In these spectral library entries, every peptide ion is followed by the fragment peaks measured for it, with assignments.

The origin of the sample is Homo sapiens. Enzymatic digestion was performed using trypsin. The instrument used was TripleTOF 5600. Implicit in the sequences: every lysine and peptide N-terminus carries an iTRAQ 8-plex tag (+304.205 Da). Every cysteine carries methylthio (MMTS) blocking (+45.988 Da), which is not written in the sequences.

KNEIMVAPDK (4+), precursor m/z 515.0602
    104.054, 1236 [imm M]
    110.073, 1367
    139.088, 1237
    141.098, 2844
    143.103, 1992
    145.106, 2107
    147.112, 2507
    159.102, 1360
    175.121, 1978
    185.094, 1112
    201.183, 7925
    203.183, 3582
    205.192, 1730
    213.089, 1113
    219.195, 3860
    221.196, 2238
    223.204, 1730
    305.210, 2019 [tag ion]
    305.218, 2102
    332.207, 3096 [y3²⁺]
    376.255, 2167
    434.250, 1793
    451.316, 10000 [y1]
    476.804, 1862
    490.298, 1113
    535.348, 1490
    566.339, 4548 [y2]
    570.865, 1490
    574.323, 1119
    592.321, 4224
    598.871, 1112
    662.397, 2102 [b6²⁺]
    663.395, 5073 [y3]
    725.381, 2349
    734.444, 1497 [y4]
    819.453, 2472
    980.597, 8784 [b3]
    1065.681, 1483 [a4]
    1093.668, 5952 [b4]
    1224.724, 5229 [b5]
How sure: near certain, 99%

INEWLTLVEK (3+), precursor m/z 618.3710
    141.095, 2491
    143.094, 1868
    159.092, 8103 [imm W]
    187.146, 1868
    201.181, 3737
    203.181, 2491
    219.197, 3737
    221.206, 1868
    305.205, 1868
    418.302, 3115 [b1]
    419.284, 1868
    435.311, 1868
    451.318, 10000 [y1]
    452.270, 1868
    532.340, 4546 [b2]
    562.334, 3281
    580.217, 1868
    580.366, 3741 [y2]
    582.222, 2491
    620.392, 1245
    660.383, 1871
    661.388, 9378 [b3]
    662.360, 1868
    679.442, 6229 [y3]
    731.464, 2491
    792.503, 1245 [y4]
    819.470, 2001 [a4]
    844.527, 1868
    846.438, 1245
    847.480, 4981 [b4]
    1041.615, 1245
    1043.566, 3115 [b6-H2O]
    1043.646, 1245
    1242.671, 623
    1329.996, 623
    1354.747, 1245
    1407.777, 623
    1447.709, 623
    1537.734, 662
How sure: near certain, 99%